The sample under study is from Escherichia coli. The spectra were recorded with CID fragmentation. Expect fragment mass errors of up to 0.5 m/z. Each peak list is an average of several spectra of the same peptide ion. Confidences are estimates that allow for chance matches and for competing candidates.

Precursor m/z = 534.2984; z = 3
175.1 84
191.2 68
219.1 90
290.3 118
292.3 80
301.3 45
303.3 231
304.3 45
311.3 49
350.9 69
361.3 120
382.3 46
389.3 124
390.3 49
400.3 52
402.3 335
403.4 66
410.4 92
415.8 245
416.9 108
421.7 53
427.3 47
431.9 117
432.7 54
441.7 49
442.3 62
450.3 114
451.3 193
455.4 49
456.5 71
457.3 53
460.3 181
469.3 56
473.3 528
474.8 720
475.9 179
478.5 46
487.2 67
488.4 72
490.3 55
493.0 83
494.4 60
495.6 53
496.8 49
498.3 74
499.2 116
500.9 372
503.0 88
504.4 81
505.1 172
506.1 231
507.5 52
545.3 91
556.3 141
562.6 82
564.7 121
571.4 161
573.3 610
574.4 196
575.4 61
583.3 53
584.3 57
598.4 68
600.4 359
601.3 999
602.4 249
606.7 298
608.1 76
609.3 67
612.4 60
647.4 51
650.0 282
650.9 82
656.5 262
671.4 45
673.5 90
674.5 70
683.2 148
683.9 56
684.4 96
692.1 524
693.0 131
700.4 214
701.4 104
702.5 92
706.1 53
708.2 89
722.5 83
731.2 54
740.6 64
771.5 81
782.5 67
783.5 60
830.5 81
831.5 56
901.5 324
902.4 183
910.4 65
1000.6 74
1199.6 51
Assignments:
- 175.1: y1
- 191.2: a2
- 219.1: b2
- 290.3: b3
- 303.3: y2
- 389.3: b4
- 402.3: y3
- 403.4: y3 isotope
- 415.8: b8++
- 450.3: y8++
- 451.3: b9++
- 460.3: b5
- 473.3: y4
- 500.9: b10++
- 564.7: b11++
- 571.4: y10++
- 573.3: b6
- 574.4: b6 isotope
- 583.3: y5-H2O
- 584.3: y5-NH3
- 600.4: b12++
- 601.3: y5
- 602.4: y5 isotope
- 650.0: b13++
- 656.5: y12++
- 692.1: y13++
- 700.4: y6
- 701.4: y6 isotope
- 771.5: y7
- 830.5: b8
- 831.5: b8 isotope
- 901.5: b9
- 902.4: b9 isotope
- 1000.6: b10
- 1199.6: b12
Plausible peptides:
1) AFAVAIEQAVQAVQR (secure, 99%)
Chemical formula: C71H117N21O21
Monoisotopic mass: 1599.8733 Da
Intensity explained: 57%
Backbone bonds with an ion: 13 of 14
From protein: Phosphate acyltransferase (plsX, P27247)
Position in protein: 312-326
Order not fixed by the main ion series: A1-F2